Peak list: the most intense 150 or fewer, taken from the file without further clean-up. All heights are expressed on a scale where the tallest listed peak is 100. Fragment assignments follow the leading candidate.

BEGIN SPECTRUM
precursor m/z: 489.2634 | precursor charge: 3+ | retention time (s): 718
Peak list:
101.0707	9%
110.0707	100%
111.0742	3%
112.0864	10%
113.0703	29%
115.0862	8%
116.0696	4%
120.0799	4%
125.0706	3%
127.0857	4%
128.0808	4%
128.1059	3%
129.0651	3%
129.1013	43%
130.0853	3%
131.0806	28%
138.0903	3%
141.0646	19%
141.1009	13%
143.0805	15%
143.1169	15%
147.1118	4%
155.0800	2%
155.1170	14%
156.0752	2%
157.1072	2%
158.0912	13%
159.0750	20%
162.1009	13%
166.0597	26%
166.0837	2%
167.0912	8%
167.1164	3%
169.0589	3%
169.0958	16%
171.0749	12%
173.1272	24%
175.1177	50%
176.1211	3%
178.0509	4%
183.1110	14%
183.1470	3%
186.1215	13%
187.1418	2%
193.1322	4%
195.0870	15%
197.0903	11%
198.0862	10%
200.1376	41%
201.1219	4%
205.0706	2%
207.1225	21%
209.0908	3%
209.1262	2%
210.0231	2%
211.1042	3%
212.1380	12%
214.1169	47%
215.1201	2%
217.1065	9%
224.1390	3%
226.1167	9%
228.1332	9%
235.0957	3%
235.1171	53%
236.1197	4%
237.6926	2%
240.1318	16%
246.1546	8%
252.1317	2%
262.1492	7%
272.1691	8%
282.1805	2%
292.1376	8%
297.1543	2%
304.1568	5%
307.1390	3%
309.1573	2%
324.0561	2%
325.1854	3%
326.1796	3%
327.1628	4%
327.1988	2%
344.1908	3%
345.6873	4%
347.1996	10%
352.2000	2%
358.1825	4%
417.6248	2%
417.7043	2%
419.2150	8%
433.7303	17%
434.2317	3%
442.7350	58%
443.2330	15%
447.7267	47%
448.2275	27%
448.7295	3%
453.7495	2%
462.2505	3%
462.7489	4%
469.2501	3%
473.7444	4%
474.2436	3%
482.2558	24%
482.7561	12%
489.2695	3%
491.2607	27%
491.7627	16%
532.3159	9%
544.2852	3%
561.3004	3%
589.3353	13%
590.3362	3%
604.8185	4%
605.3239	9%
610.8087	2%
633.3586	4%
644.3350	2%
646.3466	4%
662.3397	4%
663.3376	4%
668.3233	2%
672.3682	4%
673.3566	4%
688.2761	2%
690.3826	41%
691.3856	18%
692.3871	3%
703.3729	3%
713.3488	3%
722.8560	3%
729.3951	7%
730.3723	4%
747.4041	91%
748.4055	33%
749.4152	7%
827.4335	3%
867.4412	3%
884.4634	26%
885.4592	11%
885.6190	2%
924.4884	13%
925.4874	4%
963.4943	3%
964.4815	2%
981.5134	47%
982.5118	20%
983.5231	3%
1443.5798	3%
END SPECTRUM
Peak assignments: {"175.1177": "y1+ +R", "246.1546": "y2+ +A", "347.1996": "y3+ +T", "532.3159": "y4+ +K(+57.02)", "589.3353": "y5+ +G", "690.3826": "y6+ +T", "747.4041": "y7+ +G", "884.4634": "y8+ +H", "442.7350": "y8++", "981.5134": "y9+ +P", "491.2607": "y9++", "604.8185": "y11++ +NL", "159.0750": "b2+ +GT", "157.1072": "y1-H2O+", "158.0912": "y1-NH3+", "672.3682": "y6-H2O+", "673.3566": "y6-NH3+", "729.3951": "y7-H2O+", "730.3723": "y7-NH3+", "867.4412": "y8-NH3+", "433.7303": "y8-H2O++", "963.4943": "y9-H2O+", "964.4815": "y9-NH3+", "482.2558": "y9-H2O++", "141.0646": "b2-H2O+", "240.1318": "b3-H2O+", "131.0806": "a2+", "167.0912": "internal HG-CO", "173.1272": "internal TV-CO", "183.1110": "internal TV-H2O", "186.1215": "internal VN-CO", "195.0870": "internal HG", "200.1376": "internal NL-CO", "201.1219": "internal TV", "207.1225": "internal PH-CO", "214.1169": "internal VN", "228.1332": "internal NL", "235.1171": "internal PH", "292.1376": "internal PHG", "325.1854": "internal NLP", "326.1796": "internal TGK(+57.02)-H2O", "327.1988": "internal VNL", "344.1908": "internal TGK(+57.02)", "110.0707": "immonium H", "112.0864": "immonium R-NH3", "111.0742": "immonium H 13C", "176.1211": "y1+ 13C", "215.1201": "internal VN 13C", "236.1197": "internal PH 13C", "434.2317": "y8-H2O++ 13C", "443.2330": "y8++ 13C", "482.7561": "y9-H2O++ 13C", "491.7627": "y9++ 13C", "590.3362": "y5+ 13C", "691.3856": "y6+ 13C", "692.3871": "y6+ 13C2", "748.4055": "y7+ 13C", "749.4152": "y7+ 13C2", "885.4592": "y8+ 13C", "982.5118": "y9+ 13C", "983.5231": "y9+ 13C2"}
Call: GTVNLPHGTGK(+57.02)TAR
Reliability: probable, 90%
Not ruled out: none found
PTMs: carbamidomethylation on K11; Formula: C61H104N22O20; Bond coverage: 11 of 13; Species: Streptomyces coelicolor; Observed mass: 1464.768 Da

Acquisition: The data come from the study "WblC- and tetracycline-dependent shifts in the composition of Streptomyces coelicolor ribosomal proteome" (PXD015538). Taxonomy: Streptomyces coelicolor A3(2). Recorded for this sample: strain: A3(2); material: 70S ribosome fraction; genotype: wblC deletion mutant; treatment: tetracycline; dose: 0.25 µg/ml; time: 2 h. The digesting enzyme was trypsin. Tandem mass spectra were obtained on Q Exactive by means of HCD fragmentation.